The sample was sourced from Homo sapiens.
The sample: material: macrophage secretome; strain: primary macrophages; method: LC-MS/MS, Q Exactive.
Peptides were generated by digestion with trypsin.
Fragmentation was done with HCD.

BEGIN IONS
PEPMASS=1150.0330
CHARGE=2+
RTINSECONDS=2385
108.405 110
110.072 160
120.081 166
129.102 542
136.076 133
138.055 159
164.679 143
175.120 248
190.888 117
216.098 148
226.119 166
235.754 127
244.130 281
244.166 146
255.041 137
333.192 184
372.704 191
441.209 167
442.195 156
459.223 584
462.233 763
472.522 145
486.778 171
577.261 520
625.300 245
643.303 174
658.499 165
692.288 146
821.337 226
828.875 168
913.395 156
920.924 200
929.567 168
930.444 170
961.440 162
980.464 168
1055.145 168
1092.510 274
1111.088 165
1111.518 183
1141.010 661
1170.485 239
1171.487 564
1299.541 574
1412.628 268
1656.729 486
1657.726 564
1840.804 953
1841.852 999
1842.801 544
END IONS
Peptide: DKNTPSPFIETFTEDDEASR
Certainty: 99%
Elemental formula: C98H147N25O39; Calculated monoisotopic mass: 2298.0288 Da; Error: +9.8 ppm; Matched intensity: 59%; Protein: Glutamate--cysteine ligase catalytic subunit (GCLC, P48506); Location: 210-229; Species: Homo sapiens
Peaks accounted for: 120.081 = immonium F | 175.120 = y1 | 216.098 = int NT | 226.119 = b2-H2O | 244.130 = b2 | 333.192 = y3 | 441.209 = b4-H2O | 442.195 = b4-NH3 | 459.223 = b4 | 462.233 = y4 | 577.261 = y5 | 625.300 = b6-H2O | 643.303 = b6 | 692.288 = y6 | 821.337 = y7 | 828.875 = y14^2+ | 920.924 = y16^2+ | 1092.510 = y19^2+ | 1141.010 = precursor-H2O^2+ | 1170.485 = y10 | 1299.541 = y11 | 1412.628 = y12 | 1656.729 = y14 | 1657.726 = y14 isotope | 1840.804 = y16